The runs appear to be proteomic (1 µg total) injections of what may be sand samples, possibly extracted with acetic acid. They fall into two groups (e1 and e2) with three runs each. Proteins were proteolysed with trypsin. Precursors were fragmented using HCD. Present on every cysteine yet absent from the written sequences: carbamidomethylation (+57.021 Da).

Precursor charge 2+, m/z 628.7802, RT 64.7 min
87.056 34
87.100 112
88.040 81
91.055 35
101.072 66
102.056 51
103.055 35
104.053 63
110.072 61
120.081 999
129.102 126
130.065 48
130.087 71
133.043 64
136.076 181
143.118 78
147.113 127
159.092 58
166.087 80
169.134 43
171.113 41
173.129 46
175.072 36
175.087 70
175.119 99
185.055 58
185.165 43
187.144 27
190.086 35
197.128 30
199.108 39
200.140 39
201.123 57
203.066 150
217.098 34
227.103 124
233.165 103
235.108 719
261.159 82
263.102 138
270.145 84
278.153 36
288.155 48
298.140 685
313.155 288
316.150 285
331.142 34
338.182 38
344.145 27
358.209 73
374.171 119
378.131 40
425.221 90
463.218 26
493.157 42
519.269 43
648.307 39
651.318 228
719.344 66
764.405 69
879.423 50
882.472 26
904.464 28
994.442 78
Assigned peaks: 120.081: immonium F; 235.108: a2+; 651.318: y5+; 263.102: b2+; 147.113: y1+; 129.102: y1-H2O+; 227.103: int. PE; 374.171: int. PEF; 425.221: y3+; 88.040: a1+; 130.087: y1-NH3+; 764.405: y6+; 104.053: immonium M; 102.056: immonium E; 879.423: y7+; 493.157: b4+; 378.131: b3+; 199.108: int. PE-CO; 278.153: y2+; 344.145: int. DDL
Match: DFDDLPEFMK
Assignment confidence: 99%
PTMs: none; Calculated monoisotopic mass: 1255.5431 Da; Precursor mass error: +2.2 ppm; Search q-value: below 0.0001